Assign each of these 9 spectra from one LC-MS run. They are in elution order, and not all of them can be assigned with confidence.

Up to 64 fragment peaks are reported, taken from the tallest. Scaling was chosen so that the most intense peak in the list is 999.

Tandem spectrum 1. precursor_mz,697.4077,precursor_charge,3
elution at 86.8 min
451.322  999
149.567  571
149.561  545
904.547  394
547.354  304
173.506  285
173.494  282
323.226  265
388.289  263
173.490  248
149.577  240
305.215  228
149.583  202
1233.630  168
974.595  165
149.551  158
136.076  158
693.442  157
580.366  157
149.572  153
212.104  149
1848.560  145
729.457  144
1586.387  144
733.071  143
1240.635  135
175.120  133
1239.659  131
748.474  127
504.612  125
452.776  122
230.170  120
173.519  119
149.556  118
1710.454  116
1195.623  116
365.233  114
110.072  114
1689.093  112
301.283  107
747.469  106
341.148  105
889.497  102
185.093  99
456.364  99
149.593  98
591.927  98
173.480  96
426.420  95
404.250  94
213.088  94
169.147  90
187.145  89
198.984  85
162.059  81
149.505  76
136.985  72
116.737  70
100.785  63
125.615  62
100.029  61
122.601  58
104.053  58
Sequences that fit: {"K[TMTpro]NVTLNPDPNEIK[TMTpro]": "90%"}
Mass error: -0.8 ppm
Protein's organism: Mus musculus
Residues whose order the peaks leave open: K1-N2, V3-T4, L5-N6, P7-D8, E11-I12
Marked peaks:
451.322  999 <y1>
149.567  571 <none>
149.561  545 <none>
904.547  394 <y5>
547.354  304 <b2>
173.506  285 <none>
173.494  282 <none>
323.226  265 <none>
388.289  263 <none>
173.490  248 <none>
149.577  240 <none>
305.215  228 <intact tag>
149.583  202 <none>
1233.630  168 <none>
974.595  165 <b6>
149.551  158 <none>
136.076  158 <none>
693.442  157 <y3>
580.366  157 <none>
149.572  153 <none>
212.104  149 <none>
1848.560  145 <none>
729.457  144 <b4-H2O>
1586.387  144 <none>
733.071  143 <none>
1240.635  135 <none>
175.120  133 <none>
1239.659  131 <none>
748.474  127 <none>
504.612  125 <none>
452.776  122 <y5++>
230.170  120 <none>
173.519  119 <none>
149.556  118 <none>
1710.454  116 <none>
1195.623  116 <none>
365.233  114 <b4-H2O++>
110.072  114 <none>
1689.093  112 <none>
301.283  107 <none>
747.469  106 <b4>
341.148  105 <internal-PNE>
889.497  102 <none>
185.093  99 <none>
456.364  99 <none>
149.593  98 <none>
591.927  98 <none>
173.480  96 <none>
426.420  95 <none>
404.250  94 <y4++>
213.088  94 <none>
169.147  90 <none>
187.145  89 <none>
198.984  85 <none>
162.059  81 <none>
149.505  76 <none>
136.985  72 <none>
116.737  70 <none>
100.785  63 <none>
125.615  62 <none>
100.029  61 <none>
122.601  58 <none>
104.053  58 <none>

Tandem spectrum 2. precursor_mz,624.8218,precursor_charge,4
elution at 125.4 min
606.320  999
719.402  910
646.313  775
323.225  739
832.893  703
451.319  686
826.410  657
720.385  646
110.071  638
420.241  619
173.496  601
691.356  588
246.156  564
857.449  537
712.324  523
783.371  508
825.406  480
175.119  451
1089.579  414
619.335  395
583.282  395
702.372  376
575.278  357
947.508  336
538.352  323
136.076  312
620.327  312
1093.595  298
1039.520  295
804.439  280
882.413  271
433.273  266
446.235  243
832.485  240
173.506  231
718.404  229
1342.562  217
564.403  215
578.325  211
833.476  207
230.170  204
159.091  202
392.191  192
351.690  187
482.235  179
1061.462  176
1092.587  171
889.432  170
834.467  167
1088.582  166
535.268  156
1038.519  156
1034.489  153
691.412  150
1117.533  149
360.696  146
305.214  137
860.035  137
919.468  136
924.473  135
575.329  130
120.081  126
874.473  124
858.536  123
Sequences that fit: none found

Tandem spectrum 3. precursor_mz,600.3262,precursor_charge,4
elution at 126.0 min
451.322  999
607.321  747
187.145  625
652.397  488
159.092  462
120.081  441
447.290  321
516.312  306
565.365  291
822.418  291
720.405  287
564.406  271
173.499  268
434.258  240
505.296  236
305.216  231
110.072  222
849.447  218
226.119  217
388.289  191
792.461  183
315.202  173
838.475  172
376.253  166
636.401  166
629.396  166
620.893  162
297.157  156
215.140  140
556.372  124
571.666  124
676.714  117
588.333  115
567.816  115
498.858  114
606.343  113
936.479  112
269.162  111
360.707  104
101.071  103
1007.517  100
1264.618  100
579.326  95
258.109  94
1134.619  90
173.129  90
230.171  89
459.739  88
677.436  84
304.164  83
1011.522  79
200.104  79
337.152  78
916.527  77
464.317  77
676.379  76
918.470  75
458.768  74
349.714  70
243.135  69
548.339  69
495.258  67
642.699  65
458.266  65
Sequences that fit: unassigned

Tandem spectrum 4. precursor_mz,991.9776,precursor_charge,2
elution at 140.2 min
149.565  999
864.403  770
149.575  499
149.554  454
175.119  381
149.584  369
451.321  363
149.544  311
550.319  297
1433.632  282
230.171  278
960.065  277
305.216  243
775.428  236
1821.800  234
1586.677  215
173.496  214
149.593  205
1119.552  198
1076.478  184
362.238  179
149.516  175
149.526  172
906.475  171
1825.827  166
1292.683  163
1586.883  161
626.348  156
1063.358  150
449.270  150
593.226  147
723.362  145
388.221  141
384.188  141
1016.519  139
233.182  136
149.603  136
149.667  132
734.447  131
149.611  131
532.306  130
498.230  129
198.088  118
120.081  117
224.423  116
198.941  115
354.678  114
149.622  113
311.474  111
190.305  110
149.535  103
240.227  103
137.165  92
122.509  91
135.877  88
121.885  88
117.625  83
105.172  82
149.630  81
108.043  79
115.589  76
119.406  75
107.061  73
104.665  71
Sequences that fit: {"[TMTpro]-GSTPQMPDWYNPER with an M+1 precursor": "99%"}
Protein's organism: Mus musculus
Residues whose order the peaks leave open: P4-Q5, P7-D8, W9-E13
Marked peaks:
149.565  999 <none>
864.403  770 <y6>
149.575  499 <none>
149.554  454 <none>
175.119  381 <y1>
149.584  369 <none>
451.321  363 <none>
149.544  311 <none>
550.319  297 <b3>
1433.632  282 <none>
230.171  278 <none>
960.065  277 <none>
305.216  243 <intact tag>
775.428  236 <b5>
1821.800  234 <none>
1586.677  215 <none>
173.496  214 <none>
149.593  205 <none>
1119.552  198 <none>
1076.478  184 <y8>
362.238  179 <b1>
149.516  175 <none>
149.526  172 <none>
906.475  171 <b6>
1825.827  166 <none>
1292.683  163 <none>
1586.883  161 <none>
626.348  156 <none>
1063.358  150 <none>
449.270  150 <b2>
593.226  147 <none>
723.362  145 <none>
388.221  141 <none>
384.188  141 <y3-NH3>
1016.519  139 <none>
233.182  136 <none>
149.603  136 <none>
149.667  132 <none>
734.447  131 <none>
149.611  131 <none>
532.306  130 <b3-H2O>
498.230  129 <y4-NH3>
198.088  118 <none>
120.081  117 <none>
224.423  116 <none>
198.941  115 <none>
354.678  114 <none>
149.622  113 <none>
311.474  111 <none>
190.305  110 <none>
149.535  103 <none>
240.227  103 <none>
137.165  92 <none>
122.509  91 <none>
135.877  88 <none>
121.885  88 <none>
117.625  83 <none>
105.172  82 <none>
149.630  81 <none>
108.043  79 <none>
115.589  76 <none>
119.406  75 <none>
107.061  73 <none>
104.665  71 <none>

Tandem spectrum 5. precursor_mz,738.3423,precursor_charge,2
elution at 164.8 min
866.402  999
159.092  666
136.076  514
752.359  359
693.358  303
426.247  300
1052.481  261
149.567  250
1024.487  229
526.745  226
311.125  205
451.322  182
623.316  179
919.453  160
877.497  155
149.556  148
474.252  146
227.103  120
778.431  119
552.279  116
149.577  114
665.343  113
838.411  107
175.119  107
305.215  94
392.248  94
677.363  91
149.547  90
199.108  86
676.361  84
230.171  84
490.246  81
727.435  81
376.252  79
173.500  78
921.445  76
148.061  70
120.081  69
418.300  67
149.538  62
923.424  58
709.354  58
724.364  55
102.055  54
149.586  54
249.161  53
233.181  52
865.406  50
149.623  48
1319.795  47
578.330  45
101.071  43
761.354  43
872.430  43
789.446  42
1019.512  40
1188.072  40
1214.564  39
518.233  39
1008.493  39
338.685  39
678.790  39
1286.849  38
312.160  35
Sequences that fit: {"[TMTpro]-SC[Carbamidomethyl]AQ[Deamidated]NWIYE": "98%"}
Mass error: -1.5 ppm
Protein's organism: Mus musculus
Residues whose order the peaks leave open: none
Marked peaks:
866.402  999 <b5>
159.092  666 <imm W>
136.076  514 <imm Y>
752.359  359 <b4>
693.358  303 <none>
426.247  300 <none>
1052.481  261 <b6>
149.567  250 <none>
1024.487  229 <a6>
526.745  226 <none>
311.125  205 <y2>
451.322  182 <none>
623.316  179 <b3>
919.453  160 <none>
877.497  155 <none>
149.556  148 <none>
474.252  146 <none>
227.103  120 <none>
778.431  119 <none>
552.279  116 <b2>
149.577  114 <none>
665.343  113 <none>
838.411  107 <a5>
175.119  107 <none>
305.215  94 <intact tag>
392.248  94 <b1>
677.363  91 <none>
149.547  90 <none>
199.108  86 <none>
676.361  84 <none>
230.171  84 <none>
490.246  81 <none>
727.435  81 <none>
376.252  79 <none>
173.500  78 <none>
921.445  76 <none>
148.061  70 <y1>
120.081  69 <none>
418.300  67 <none>
149.538  62 <none>
923.424  58 <none>
709.354  58 <none>
724.364  55 <a4>
102.055  54 <imm E>
149.586  54 <none>
249.161  53 <none>
233.181  52 <none>
865.406  50 <none>
149.623  48 <none>
1319.795  47 <none>
578.330  45 <none>
101.071  43 <none>
761.354  43 <none>
872.430  43 <none>
789.446  42 <none>
1019.512  40 <none>
1188.072  40 <none>
1214.564  39 <none>
518.233  39 <none>
1008.493  39 <none>
338.685  39 <none>
678.790  39 <none>
1286.849  38 <none>
312.160  35 <none>

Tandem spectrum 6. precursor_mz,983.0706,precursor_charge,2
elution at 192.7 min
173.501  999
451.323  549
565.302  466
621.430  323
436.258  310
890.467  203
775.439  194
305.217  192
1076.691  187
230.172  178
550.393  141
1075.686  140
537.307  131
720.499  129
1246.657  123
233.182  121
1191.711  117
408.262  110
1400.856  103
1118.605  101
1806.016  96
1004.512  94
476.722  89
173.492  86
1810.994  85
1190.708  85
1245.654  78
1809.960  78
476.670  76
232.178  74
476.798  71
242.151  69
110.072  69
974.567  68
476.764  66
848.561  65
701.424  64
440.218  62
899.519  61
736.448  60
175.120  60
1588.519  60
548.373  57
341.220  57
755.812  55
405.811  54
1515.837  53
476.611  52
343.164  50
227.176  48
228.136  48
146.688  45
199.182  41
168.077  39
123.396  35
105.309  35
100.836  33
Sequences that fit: {"[TMTpro]-MEPLN[Deamidated]NLQVAVK[TMTpro]": "99%"}
Mass error: +0.2 ppm
Residues whose order the peaks leave open: P3-L4
Marked peaks:
173.501  999 <none>
451.323  549 <y1>
565.302  466 <b2>
621.430  323 <y3>
436.258  310 <b1>
890.467  203 <b5>
775.439  194 <b4>
305.217  192 <intact tag>
1076.691  187 <y7 13C>
230.172  178 <none>
550.393  141 <y2>
1075.686  140 <y7>
537.307  131 <a2>
720.499  129 <y4>
1246.657  123 <none>
233.182  121 <none>
1191.711  117 <y8 13C>
408.262  110 <a1>
1400.856  103 <y10>
1118.605  101 <none>
1806.016  96 <none>
1004.512  94 <b6>
476.722  89 <none>
173.492  86 <none>
1810.994  85 <none>
1190.708  85 <y8>
1245.654  78 <b8>
1809.960  78 <none>
476.670  76 <none>
232.178  74 <none>
476.798  71 <none>
242.151  69 <internal-LQ>
110.072  69 <none>
974.567  68 <precursor-NH3++>
476.764  66 <none>
848.561  65 <y5>
701.424  64 <none>
440.218  62 <internal-PLN[Deamidated]N>
899.519  61 <none>
736.448  60 <none>
175.120  60 <none>
1588.519  60 <none>
548.373  57 <none>
341.220  57 <internal-LQV>
755.812  55 <none>
405.811  54 <none>
1515.837  53 <none>
476.611  52 <none>
343.164  50 <internal-LN[Deamidated]N>
227.176  48 <none>
228.136  48 <internal-NL>
146.688  45 <none>
199.182  41 <none>
168.077  39 <none>
123.396  35 <none>
105.309  35 <none>
100.836  33 <none>

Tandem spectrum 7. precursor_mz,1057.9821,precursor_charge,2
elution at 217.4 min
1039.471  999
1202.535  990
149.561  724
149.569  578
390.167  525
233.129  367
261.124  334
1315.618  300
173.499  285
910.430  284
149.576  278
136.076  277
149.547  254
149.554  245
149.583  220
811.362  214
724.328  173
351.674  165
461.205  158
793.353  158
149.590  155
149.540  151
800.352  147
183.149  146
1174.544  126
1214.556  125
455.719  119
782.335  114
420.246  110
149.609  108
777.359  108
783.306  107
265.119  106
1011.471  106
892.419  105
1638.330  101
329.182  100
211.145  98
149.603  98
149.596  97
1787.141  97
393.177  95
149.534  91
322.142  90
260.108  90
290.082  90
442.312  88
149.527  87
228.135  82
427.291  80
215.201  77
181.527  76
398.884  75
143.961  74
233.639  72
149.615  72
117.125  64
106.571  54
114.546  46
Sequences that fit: {"[TMTpro]-DGSC[Carbamidomethyl]SVEYIPYEAGTY": "90%"}
Mass error: +1.0 ppm
Protein's organism: Mus musculus
Peptide ends: one end was not made by the enzyme
Residues whose order the peaks leave open: G2-C4, P10-Y16
Marked peaks:
1039.471  999 <b7>
1202.535  990 <b8>
149.561  724 <none>
149.569  578 <none>
390.167  525 <internal-PYE>
233.129  367 <none>
261.124  334 <none>
1315.618  300 <b9>
173.499  285 <none>
910.430  284 <b6>
149.576  278 <none>
136.076  277 <imm Y>
149.547  254 <none>
149.554  245 <none>
149.583  220 <none>
811.362  214 <b5>
724.328  173 <b4>
351.674  165 <none>
461.205  158 <internal-PYEA>
793.353  158 <b5-H2O>
149.590  155 <none>
149.540  151 <none>
800.352  147 <y7>
183.149  146 <none>
1174.544  126 <a8>
1214.556  125 <none>
455.719  119 <none>
782.335  114 <y7-H2O>
420.246  110 <b1>
149.609  108 <none>
777.359  108 <none>
783.306  107 <none>
265.119  106 <y2-H2O>
1011.471  106 <a7>
892.419  105 <b6-H2O>
1638.330  101 <none>
329.182  100 <none>
211.145  98 <none>
149.603  98 <none>
149.596  97 <none>
1787.141  97 <none>
393.177  95 <y4-H2O>
149.534  91 <none>
322.142  90 <y3-H2O>
260.108  90 <none>
290.082  90 <none>
442.312  88 <none>
149.527  87 <none>
228.135  82 <none>
427.291  80 <none>
215.201  77 <none>
181.527  76 <none>
398.884  75 <none>
143.961  74 <none>
233.639  72 <none>
149.615  72 <none>
117.125  64 <none>
106.571  54 <none>
114.546  46 <none>

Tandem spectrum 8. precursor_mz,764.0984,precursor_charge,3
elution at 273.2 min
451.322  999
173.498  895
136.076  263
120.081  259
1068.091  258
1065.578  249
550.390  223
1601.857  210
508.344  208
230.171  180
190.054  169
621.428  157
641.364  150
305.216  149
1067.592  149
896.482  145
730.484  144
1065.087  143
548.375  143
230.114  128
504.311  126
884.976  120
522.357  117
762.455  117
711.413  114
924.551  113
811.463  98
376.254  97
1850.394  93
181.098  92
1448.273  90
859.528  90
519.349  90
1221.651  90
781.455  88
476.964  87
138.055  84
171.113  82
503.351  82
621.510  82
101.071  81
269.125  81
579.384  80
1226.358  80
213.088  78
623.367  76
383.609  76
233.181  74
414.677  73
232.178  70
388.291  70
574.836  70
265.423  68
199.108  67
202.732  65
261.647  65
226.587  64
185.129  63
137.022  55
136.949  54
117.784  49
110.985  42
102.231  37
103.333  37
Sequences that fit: {"IGIASQALGIAQASLDC[Carbamidomethyl]AVK[TMTpro]": "90%"}
Mass error: +2.0 ppm
Protein's organism: Mus musculus
Residues whose order the peaks leave open: I1-G2, I3-A7, L8-G9, A11-L15
Marked peaks:
451.322  999 <y1>
173.498  895 <none>
136.076  263 <none>
120.081  259 <none>
1068.091  258 <none>
1065.578  249 <none>
550.390  223 <y2>
1601.857  210 <none>
508.344  208 <none>
230.171  180 <none>
190.054  169 <none>
621.428  157 <y3>
641.364  150 <b7>
305.216  149 <intact tag>
1067.592  149 <none>
896.482  145 <y5>
730.484  144 <none>
1065.087  143 <none>
548.375  143 <none>
230.114  128 <none>
504.311  126 <none>
884.976  120 <none>
522.357  117 <none>
762.455  117 <none>
711.413  114 <none>
924.551  113 <b10>
811.463  98 <b9>
376.254  97 <none>
1850.394  93 <none>
181.098  92 <none>
1448.273  90 <none>
859.528  90 <none>
519.349  90 <none>
1221.651  90 <none>
781.455  88 <y4>
476.964  87 <none>
138.055  84 <none>
171.113  82 <b2>
503.351  82 <none>
621.510  82 <none>
101.071  81 <imm Q>
269.125  81 <none>
579.384  80 <none>
1226.358  80 <none>
213.088  78 <none>
623.367  76 <none>
383.609  76 <none>
233.181  74 <none>
414.677  73 <none>
232.178  70 <none>
388.291  70 <none>
574.836  70 <none>
265.423  68 <none>
199.108  67 <none>
202.732  65 <none>
261.647  65 <none>
226.587  64 <none>
185.129  63 <none>
137.022  55 <none>
136.949  54 <none>
117.784  49 <none>
110.985  42 <none>
102.231  37 <none>
103.333  37 <none>

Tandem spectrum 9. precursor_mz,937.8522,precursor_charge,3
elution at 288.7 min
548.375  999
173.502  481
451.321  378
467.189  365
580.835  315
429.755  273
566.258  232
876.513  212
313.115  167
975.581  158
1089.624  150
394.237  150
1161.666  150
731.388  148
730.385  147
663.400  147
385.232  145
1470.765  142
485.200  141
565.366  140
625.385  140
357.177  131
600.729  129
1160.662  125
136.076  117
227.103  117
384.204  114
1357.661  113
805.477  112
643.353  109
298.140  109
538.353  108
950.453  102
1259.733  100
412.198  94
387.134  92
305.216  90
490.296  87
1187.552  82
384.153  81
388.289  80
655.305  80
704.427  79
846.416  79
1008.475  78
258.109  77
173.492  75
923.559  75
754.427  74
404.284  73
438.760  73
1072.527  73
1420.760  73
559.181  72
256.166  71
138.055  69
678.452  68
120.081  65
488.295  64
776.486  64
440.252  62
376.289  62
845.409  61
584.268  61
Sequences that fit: {"[TMTpro]-GQLTTAVNAVC[Carbamidomethyl]PEAGLFLDPK[TMTpro] with an M+2 precursor": "99%"}
Protein's organism: Mus musculus
Residues whose order the peaks leave open: G1-Q2, L3-T4, C11-L16
Marked peaks:
548.375  999 <y2>
173.502  481 <none>
451.321  378 <y1>
467.189  365 <none>
580.835  315 <none>
429.755  273 <none>
566.258  232 <none>
876.513  212 <b6>
313.115  167 <none>
975.581  158 <b7>
1089.624  150 <b8>
394.237  150 <none>
1161.666  150 <b9 13C>
731.388  148 <none>
730.385  147 <none>
663.400  147 <y3>
385.232  145 <none>
1470.765  142 <none>
485.200  141 <none>
565.366  140 <none>
625.385  140 <none>
357.177  131 <none>
600.729  129 <none>
1160.662  125 <b9>
136.076  117 <none>
227.103  117 <none>
384.204  114 <none>
1357.661  113 <none>
805.477  112 <b5>
643.353  109 <none>
298.140  109 <internal-PEA>
538.353  108 <none>
950.453  102 <none>
1259.733  100 <b10>
412.198  94 <none>
387.134  92 <internal-C[Carbamidomethyl]PE>
305.216  90 <intact tag>
490.296  87 <b2>
1187.552  82 <none>
384.153  81 <none>
388.289  80 <none>
655.305  80 <none>
704.427  79 <b4>
846.416  79 <none>
1008.475  78 <none>
258.109  77 <internal-EAG>
173.492  75 <none>
923.559  75 <y5>
754.427  74 <none>
404.284  73 <none>
438.760  73 <none>
1072.527  73 <none>
1420.760  73 <none>
559.181  72 <none>
256.166  71 <none>
138.055  69 <none>
678.452  68 <none>
120.081  65 <imm F>
488.295  64 <none>
776.486  64 <y4>
440.252  62 <none>
376.289  62 <none>
845.409  61 <none>
584.268  61 <none>

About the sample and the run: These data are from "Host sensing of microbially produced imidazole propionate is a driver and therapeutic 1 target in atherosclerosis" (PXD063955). Taxon: Mus musculus. The proteins had been digested by trypsin. Instrument: Orbitrap Fusion (fragmentation by HCD).